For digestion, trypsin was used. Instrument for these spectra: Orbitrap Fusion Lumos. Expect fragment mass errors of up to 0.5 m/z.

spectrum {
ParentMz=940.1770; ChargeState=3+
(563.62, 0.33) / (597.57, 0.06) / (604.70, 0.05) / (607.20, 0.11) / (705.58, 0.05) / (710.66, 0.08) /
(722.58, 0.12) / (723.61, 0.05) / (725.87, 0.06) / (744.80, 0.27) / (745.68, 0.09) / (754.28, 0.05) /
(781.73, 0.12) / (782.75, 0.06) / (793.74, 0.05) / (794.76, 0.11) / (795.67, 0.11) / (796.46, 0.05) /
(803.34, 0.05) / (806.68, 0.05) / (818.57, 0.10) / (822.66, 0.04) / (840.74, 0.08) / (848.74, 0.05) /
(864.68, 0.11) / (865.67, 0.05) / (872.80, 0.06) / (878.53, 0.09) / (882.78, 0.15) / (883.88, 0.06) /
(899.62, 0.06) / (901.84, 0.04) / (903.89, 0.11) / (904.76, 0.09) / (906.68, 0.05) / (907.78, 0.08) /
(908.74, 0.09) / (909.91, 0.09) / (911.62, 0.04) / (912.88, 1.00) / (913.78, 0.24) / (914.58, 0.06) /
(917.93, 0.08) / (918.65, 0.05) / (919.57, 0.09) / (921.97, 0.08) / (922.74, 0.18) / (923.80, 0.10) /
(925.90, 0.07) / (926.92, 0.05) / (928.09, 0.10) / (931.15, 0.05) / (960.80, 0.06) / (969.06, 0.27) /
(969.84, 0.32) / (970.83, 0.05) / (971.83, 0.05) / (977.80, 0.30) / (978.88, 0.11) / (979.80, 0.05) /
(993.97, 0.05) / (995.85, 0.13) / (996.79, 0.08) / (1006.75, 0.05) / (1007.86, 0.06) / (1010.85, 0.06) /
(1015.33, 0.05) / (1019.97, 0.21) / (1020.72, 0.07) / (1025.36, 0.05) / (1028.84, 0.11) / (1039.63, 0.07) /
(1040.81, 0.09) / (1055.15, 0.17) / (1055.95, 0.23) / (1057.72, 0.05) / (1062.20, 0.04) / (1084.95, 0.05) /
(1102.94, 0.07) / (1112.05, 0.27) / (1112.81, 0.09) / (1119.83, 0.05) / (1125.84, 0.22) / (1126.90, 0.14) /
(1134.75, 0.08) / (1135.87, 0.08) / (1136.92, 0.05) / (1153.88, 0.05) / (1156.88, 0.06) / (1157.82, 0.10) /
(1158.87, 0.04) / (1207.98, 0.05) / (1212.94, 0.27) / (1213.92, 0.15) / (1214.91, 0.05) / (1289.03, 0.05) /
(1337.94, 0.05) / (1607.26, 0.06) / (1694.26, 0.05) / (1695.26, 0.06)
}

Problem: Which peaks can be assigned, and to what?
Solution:
m/z 912.88: y17^2+
m/z 563.62: y10^2+
m/z 977.80: b9-H2O
m/z 1112.05: y21^2+
m/z 1212.94: y11
m/z 969.06: y18^2+
m/z 1125.84: y10
m/z 1019.97: y19^2+
m/z 1055.15: y20^2+
m/z 882.78: b8
m/z 1213.92: y11 isotope
m/z 1126.90: y10 isotope
m/z 995.85: b9
m/z 781.73: b7
m/z 978.88: b9-H2O isotope
m/z 903.89: y17-H2O^2+
m/z 1028.84: y9
m/z 607.20: y11^2+
m/z 818.57: y7
m/z 996.79: b9 isotope
m/z 710.66: b6
m/z 597.57: b5
m/z 883.88: b8 isotope
m/z 782.75: b7 isotope
m/z 1156.88: b22-H2O^2+
m/z 1695.26: b16 isotope
m/z 1694.26: b16
m/z 705.58: y6
m/z 1207.98: b11
m/z 806.68: y15^2+
m/z 1289.03: y24^2+

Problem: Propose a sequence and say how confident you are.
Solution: IEQLILATLPDENGVSPPILTDDNLK (0.99)

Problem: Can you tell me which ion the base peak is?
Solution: The peak at m/z 912.88 belongs to y17^2+, i.e. the last 17 residues (PDENGVSPPILTDDNLK), charge 2+.

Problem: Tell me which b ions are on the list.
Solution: b5, b6, b7, b8, b9, b11 and b16.